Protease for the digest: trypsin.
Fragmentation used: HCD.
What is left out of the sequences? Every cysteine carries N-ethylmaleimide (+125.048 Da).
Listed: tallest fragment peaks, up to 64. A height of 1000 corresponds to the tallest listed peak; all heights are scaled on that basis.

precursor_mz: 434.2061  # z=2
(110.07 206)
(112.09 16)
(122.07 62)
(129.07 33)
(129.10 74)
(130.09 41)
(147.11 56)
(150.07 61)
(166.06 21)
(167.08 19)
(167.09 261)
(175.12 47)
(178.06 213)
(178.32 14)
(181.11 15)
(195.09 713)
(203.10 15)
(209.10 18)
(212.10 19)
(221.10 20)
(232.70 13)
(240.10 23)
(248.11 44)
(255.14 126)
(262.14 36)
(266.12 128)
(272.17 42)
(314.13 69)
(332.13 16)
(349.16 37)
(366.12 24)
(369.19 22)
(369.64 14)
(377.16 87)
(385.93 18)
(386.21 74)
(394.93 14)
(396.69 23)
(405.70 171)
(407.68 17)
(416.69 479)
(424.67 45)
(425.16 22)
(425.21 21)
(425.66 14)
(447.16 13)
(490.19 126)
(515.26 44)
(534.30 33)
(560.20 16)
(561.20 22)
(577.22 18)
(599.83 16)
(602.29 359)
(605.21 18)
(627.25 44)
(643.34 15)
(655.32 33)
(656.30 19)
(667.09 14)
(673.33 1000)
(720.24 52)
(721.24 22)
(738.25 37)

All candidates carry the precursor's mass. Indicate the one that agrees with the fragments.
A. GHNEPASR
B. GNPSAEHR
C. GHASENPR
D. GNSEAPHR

C, namely GHASENPR. Matched b and y ions per candidate: 4 for A, 2 for B, 9 for C and 2 for D.

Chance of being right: 0.99
Peak annotations: y(6) (673.33); b(2) (195.09); y(5) (602.29); a(2) (167.09); Imm-H (110.07); y(7)(2+) (405.70); b(3) (266.12); y(2)-17 (255.14); y(3) (386.21); y(1) (175.12); y(4) (515.26); b(3)-18 (248.11); y(2) (272.17); y(6)-18 (655.32); y(7)-18(2+) (396.69); y(3)-17 (369.19); y(6)-17 (656.30); int. NP (212.10); int. HA (209.10); Imm-R-17 (112.09); int. HA-28 (181.11)